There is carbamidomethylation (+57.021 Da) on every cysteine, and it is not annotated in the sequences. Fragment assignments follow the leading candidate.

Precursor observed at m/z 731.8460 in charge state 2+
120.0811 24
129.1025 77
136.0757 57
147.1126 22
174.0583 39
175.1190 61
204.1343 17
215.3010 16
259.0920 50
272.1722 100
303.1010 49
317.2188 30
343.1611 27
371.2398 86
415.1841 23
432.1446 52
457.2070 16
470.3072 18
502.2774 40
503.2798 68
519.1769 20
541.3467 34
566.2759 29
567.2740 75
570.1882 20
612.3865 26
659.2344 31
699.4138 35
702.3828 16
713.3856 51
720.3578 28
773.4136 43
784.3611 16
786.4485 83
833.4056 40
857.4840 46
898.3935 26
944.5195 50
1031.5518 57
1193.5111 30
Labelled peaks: 175.1190 -> y1, 272.1722 -> y2, 371.2398 -> y3, 470.3072 -> y4, 541.3467 -> y5, 612.3865 -> y6, 699.4138 -> y7, 786.4485 -> y8, 857.4840 -> y9, 944.5195 -> y10, 1031.5518 -> y11, 174.0583 -> b1, 303.1010 -> b2, 432.1446 -> b3, 519.1769 -> b4, 659.2344 -> b6-H2O, 259.0920 -> internal EE
Leading candidate: (+42.01)-MEESSASSAAVVPR (0.99)
Mods: acetylation on the N-terminus
Chemical formula: C59H99N17O24S
Calculated monoisotopic mass: 1461.6770 Da
Precursor mass error: +0.3 ppm
Intensity explained: 51%
Species: Brachypodium distachyon
Measured neutral mass: 1461.677 Da

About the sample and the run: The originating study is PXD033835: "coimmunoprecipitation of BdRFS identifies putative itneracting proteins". The material is from Brachypodium distachyon. Experimental condition: material: leaf; health: healthy; extract: co-immunoprecipitation eluate, in-gel trypsin digest. Proteins were proteolysed with trypsin. Recorded on Q Exactive HF. Where isotope peaks gave a fragment's charge, it was converted to its singly charged m/z.